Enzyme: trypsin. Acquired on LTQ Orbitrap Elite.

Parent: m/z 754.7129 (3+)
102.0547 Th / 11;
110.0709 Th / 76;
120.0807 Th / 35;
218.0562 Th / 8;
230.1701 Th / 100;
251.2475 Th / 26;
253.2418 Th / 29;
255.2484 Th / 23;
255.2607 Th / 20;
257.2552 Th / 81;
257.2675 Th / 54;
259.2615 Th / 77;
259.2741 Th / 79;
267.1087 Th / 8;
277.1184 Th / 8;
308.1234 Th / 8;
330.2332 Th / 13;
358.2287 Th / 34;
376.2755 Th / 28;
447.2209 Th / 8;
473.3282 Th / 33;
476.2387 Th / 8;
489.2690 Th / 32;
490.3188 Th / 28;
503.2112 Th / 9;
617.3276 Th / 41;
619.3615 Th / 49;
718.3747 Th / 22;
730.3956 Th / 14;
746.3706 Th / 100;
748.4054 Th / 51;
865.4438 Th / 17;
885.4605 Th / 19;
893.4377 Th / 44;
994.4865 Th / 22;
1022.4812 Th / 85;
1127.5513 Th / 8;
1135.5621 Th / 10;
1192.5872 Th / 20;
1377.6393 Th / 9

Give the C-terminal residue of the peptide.
That is lysine (K).

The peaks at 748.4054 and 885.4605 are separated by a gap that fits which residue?
The peaks are 137.0551 apart, matching histidine (H) with residue mass 137.0589.

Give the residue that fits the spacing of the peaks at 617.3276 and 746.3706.
The residue mass of glutamate (E) is 129.0426, which matches the gap of 129.0430.

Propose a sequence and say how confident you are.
{"[TMT6plex]-QMQEFEIGANHEENK[TMT6plex]": "high"}

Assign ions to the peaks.
ion	m/z
Imm-E	102.0547
Imm-H	110.0709
Imm-F	120.0807
intact tag	230.1701
int HE	267.1087
int EF	277.1184
a1	330.2332
b1	358.2287
y1	376.2755
int FEIG	447.2209
b2	489.2690
y2	490.3188
b3	617.3276
y3	619.3615
a4	718.3747
y4-H2O	730.3956
b4	746.3706
y4	748.4054
a5	865.4438
y5	885.4605
b5	893.4377
a6	994.4865
b6	1022.4812
b7	1135.5621
b8	1192.5872

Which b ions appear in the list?
b1, b2, b3, b4, b5, b6, b7 and b8.

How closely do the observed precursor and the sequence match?
theoretical_mz=754.7124; error=+0.7 ppm.

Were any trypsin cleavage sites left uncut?
Missed cleavages: none.

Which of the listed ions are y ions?
y1, y2, y3, y4 and y5.